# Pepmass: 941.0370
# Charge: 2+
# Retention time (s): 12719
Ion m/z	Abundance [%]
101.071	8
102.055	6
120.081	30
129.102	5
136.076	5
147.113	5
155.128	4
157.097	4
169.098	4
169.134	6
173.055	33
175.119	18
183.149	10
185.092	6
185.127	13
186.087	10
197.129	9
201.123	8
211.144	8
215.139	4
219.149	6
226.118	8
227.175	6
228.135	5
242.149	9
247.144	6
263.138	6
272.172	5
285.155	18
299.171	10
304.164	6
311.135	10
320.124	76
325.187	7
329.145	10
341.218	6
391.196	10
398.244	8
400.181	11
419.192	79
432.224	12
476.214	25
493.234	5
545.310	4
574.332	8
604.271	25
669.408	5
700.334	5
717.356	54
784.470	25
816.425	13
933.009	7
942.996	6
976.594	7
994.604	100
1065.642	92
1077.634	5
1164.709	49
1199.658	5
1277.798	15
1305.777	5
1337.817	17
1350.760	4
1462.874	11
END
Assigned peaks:
ion	m/z
y1	175.119
y6	574.332
y8	784.470
y10	994.604
y11	1065.642
y12	1164.709
y13	1277.798
y15	1462.874
b1	173.055
b2	320.124
b3	419.192
b4	476.214
b5	604.271
b6	717.356
b7	816.425
y7-H2O	669.408
y10-H2O	976.594
b6-NH3	700.334
a3	391.196
int. VG-CO	129.102
int. VG	157.097
int. AP	169.098
int. PL-CO	183.149
int. AL	185.127
int. GQ	186.087
int. PL	211.144
int. FV-CO	219.149
int. QL	242.149
int. FV	247.144
int. VGQ	285.155
int. GQL	299.171
int. FVG	304.164
int. QLV	341.218
int. FVGQ	432.224
imm(Q)	101.071
imm(E)	102.055
imm(F)	120.081
Assignment: (carb)-EFVGQLVAPLPLGTGALR [0.99]
Modifications: carbamylation on the N-terminus
Elemental formula: C86H141N23O24
Calculated mass: 1880.0520 Da
Mass error: +4.0 ppm
Intensity explained: 82%
Organism: Homo sapiens
Order not fixed by the main ion series: P9-L10, P11-L12, G13-L17

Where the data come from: Organism: Homo sapiens. Sample details: material: prostate tissue (FFPE); method: Super-SILAC spike-in, Q Exactive; extract: whole cell protein extract, FASP, SAX fractionated. Cleavage enzyme: trypsin. Peptide fragmentation: HCD.